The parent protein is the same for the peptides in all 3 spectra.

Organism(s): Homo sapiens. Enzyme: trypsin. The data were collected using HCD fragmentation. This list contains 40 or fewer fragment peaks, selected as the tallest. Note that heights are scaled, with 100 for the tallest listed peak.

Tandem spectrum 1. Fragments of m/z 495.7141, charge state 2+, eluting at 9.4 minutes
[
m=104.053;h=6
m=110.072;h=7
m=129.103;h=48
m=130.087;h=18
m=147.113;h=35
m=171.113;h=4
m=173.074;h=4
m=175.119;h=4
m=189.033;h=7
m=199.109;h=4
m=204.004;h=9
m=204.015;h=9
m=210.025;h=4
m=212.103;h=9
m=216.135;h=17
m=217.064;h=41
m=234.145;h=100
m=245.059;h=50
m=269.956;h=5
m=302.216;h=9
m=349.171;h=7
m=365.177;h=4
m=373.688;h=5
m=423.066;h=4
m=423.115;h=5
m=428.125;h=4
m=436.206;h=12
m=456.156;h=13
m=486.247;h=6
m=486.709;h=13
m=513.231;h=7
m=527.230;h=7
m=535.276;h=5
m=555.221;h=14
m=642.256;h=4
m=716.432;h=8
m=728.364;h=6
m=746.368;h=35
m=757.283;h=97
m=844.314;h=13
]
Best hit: M[Oxidation]D[Dehydrated]PNVSDSK (prob. 90%)
Marked peaks:
- 104.053: imm. M
- 129.103: y1-H2O
- 130.087: y1-NH3
- 147.113: y1
- 212.103: int(PN)
- 216.135: y2-H2O
- 217.064: a2
- 234.145: y2
- 245.059: b2
- 349.171: y3
- 365.177: y7-NH3^2+
- 373.688: y7^2+
- 436.206: y4
- 456.156: b4
- 486.709: p-H2O^2+
- 513.231: int(PNVSD)
- 527.230: a5
- 535.276: y5
- 555.221: b5
- 642.256: b6
- 728.364: y7-H2O
- 746.368: y7
- 757.283: b7
- 844.314: b8

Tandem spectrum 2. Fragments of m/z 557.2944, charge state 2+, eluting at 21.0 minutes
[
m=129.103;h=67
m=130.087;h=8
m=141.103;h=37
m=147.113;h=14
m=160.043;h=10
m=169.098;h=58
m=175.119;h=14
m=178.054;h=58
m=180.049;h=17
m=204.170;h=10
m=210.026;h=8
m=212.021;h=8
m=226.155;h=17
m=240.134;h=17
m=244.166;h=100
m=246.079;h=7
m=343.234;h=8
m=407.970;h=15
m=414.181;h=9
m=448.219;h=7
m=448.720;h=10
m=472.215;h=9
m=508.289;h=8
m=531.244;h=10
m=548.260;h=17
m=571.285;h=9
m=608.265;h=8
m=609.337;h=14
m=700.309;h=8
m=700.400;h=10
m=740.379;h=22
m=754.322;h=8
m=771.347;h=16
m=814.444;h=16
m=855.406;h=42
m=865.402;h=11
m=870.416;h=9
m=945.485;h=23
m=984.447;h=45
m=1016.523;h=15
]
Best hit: PAMNSQAAVPK (prob. 90%)
Marked peaks:
- 129.103: y1-H2O
- 130.087: y1-NH3
- 141.103: a2
- 147.113: y1
- 169.098: b2
- 226.155: y2-H2O
- 244.166: y2
- 343.234: y3
- 414.181: b4
- 700.309: b7
- 700.400: y7
- 754.322: b8-NH3
- 771.347: b8
- 814.444: y8
- 870.416: b9
- 945.485: y9
- 1016.523: y10

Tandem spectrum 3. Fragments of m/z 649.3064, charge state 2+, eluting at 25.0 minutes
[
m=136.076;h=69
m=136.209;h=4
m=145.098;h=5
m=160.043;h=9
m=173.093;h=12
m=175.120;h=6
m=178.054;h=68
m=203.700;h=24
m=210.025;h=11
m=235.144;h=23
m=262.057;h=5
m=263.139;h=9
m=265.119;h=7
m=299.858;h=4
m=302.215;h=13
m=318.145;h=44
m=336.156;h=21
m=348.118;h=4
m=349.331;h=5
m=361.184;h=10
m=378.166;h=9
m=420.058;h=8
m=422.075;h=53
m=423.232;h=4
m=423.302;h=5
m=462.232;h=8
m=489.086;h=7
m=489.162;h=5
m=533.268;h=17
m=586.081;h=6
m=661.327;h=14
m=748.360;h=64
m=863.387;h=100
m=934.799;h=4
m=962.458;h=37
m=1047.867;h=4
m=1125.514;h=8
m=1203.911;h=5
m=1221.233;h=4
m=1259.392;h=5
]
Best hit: ATYVN[Deamidated]SQATGER (prob. 99%)
Marked peaks:
- 136.076: imm. Y
- 145.098: a2
- 173.093: b2
- 175.120: y1
- 235.144: int(YV-CO)
- 263.139: int(YV)
- 265.119: int(TY)
- 318.145: b3-H2O
- 336.156: b3
- 361.184: y3
- 378.166: int(YVN[Deamidated])
- 462.232: y4
- 533.268: y5
- 661.327: y6
- 748.360: y7
- 863.387: y8
- 962.458: y9
- 1125.514: y10

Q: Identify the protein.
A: Probable JmjC domain-containing histone demethylation protein 2C (JMJD1C, Q15652).